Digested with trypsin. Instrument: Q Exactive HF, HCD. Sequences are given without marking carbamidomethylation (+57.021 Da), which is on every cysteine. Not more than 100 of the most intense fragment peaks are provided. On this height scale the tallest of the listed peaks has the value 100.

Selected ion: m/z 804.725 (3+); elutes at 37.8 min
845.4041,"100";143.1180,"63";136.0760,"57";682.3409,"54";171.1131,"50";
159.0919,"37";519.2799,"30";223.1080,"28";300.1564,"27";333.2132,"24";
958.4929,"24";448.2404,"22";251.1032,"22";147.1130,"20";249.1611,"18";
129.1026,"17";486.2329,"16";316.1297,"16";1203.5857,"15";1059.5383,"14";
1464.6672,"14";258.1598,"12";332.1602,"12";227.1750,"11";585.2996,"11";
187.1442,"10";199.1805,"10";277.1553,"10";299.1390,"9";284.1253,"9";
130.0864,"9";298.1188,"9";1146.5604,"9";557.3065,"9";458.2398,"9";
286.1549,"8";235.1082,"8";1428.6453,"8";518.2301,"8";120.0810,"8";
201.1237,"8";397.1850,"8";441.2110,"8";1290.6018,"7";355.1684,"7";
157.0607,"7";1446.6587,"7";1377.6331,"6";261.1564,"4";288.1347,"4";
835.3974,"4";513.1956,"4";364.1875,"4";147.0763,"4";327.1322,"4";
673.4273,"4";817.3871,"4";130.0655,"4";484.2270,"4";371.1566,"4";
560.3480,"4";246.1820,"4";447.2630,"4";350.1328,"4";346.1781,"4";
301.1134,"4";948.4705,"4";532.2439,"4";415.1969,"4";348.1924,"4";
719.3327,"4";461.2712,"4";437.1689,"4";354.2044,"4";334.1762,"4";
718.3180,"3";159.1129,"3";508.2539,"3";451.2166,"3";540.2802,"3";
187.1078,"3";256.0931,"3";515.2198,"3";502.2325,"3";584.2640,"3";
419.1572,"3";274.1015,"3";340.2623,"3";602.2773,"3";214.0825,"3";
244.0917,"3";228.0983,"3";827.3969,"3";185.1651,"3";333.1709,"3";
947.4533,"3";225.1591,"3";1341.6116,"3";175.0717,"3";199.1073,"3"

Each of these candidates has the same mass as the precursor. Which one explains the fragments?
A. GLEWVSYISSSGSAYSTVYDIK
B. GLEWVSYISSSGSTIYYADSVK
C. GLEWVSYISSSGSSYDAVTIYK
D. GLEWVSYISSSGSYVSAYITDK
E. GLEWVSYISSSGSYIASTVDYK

Pick B, GLEWVSYISSSGSTIYYADSVK.

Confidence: firm
Matched peaks: 845.40 is y7+, 143.12 is a2+, 136.08 is immonium Y, 682.34 is y6+, 171.11 is b2+, 159.09 is immonium W, 519.28 is y5+, 223.11 is int(SY-CO), 300.16 is b3+, 333.21 is y3+, 958.49 is y8+, 448.24 is y4+, 251.10 is int(SY), 147.11 is y1+, 249.16 is int(YI-CO), 129.10 is y1-H2O+, 486.23 is b4+, 316.13 is int(EW), 1203.59 is y11+, 1059.54 is y9+, 1464.67 is y14+, 258.16 is int(WV-CO), 585.30 is b5+, 277.16 is int(YI), 299.14 is int(YY-CO), 130.09 is y1-NH3+, 298.12 is int(EW-H2O), 1146.56 is y10+, 557.31 is a5+, 458.24 is a4+, 286.15 is int(WV), 235.11 is int(YA), 201.12 is int(IS), 397.19 is int(EWV-H2O), 1290.60 is y12+, 157.06 is int(SS-H2O), 1446.66 is y14-H2O+, 1377.63 is y13+, 288.13 is int(EW-CO), 835.40 is b7+, 513.20 is int(YYAD), 364.19 is int(SYI), 147.08 is int(SS-CO), 327.13 is int(YY), 817.39 is b7-H2O+, 246.18 is y2+, 350.13 is int(YAD), 346.18 is int(SYI-H2O), 948.47 is b8+, 415.20 is int(EWV), 437.17 is int(YADS), 159.11 is int(VS-CO), 451.22 is int(SYIS), 187.11 is int(VS), 256.09 is int(ADS-H2O), 502.23 is int(EWVS), 274.10 is int(ADS), 827.40 is y7-H2O+, 175.07 is int(SS)